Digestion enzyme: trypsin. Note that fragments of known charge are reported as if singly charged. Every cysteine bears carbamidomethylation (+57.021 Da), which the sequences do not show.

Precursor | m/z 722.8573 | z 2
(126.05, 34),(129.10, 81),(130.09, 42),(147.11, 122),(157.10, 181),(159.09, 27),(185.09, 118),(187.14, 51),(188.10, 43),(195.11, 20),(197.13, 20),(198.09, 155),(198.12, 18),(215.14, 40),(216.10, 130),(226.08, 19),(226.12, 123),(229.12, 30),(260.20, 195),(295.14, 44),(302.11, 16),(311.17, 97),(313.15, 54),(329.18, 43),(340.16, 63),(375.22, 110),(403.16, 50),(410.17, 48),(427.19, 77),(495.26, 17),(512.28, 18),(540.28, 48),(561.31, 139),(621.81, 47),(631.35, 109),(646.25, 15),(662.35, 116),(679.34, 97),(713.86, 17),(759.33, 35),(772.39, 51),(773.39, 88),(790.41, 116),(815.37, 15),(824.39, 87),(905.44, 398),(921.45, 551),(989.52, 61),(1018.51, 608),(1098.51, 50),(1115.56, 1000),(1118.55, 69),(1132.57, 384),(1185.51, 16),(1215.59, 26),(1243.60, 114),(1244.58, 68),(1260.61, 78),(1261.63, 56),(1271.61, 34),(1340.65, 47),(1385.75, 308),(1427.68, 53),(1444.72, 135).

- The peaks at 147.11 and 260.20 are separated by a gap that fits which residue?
  The gap is 113.09, which matches leucine or isoleucine (L/I), residue mass 113.08.

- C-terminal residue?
  The residue is lysine (K).

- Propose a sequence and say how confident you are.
  SPQNLDQTWDLK [99%]

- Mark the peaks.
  {"y1": 147.11, "y2": 260.20, "y3": 375.22, "y4": 561.31, "y5": 662.35, "y6": 790.41, "y7": 905.44, "y8": 1018.51, "y9": 1132.57, "y10": 1260.61, "y11 2+": 679.34, "b2": 185.09, "b3": 313.15, "b4": 427.19, "b5": 540.28, "b10": 1185.51, "y1-H2O": 129.10, "y1-NH3": 130.09, "y6-H2O": 772.39, "y6-NH3": 773.39, "y9-NH3": 1115.56, "y10-NH3": 1243.60, "y10-H2O 2+": 621.81, "y11-NH3": 1340.65, "b3-H2O": 295.14, "b4-NH3": 410.17, "a2": 157.10, "a5": 512.28, "parent-H2O 2+": 713.86, "parent": 1444.72, "int(PQ-CO)": 198.12, "int(PQ)": 226.12, "int(LD)": 229.12, "int(WD)": 302.11, "int(PQN)": 340.16, "int(TWD)": 403.16, "Imm-W": 159.09}

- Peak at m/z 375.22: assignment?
  The annotation at m/z 375.22 is y3, which stands for the last 3 residues (DLK), charge 1+.

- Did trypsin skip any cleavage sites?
  No site was missed.

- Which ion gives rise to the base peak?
  That's y9-NH3 at m/z 1115.56, in other words the last 9 residues (NLDQTWDLK), charge 1+ after loss of ammonia.

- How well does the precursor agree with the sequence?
  Error +0.4 ppm vs. calculated m/z 722.8570.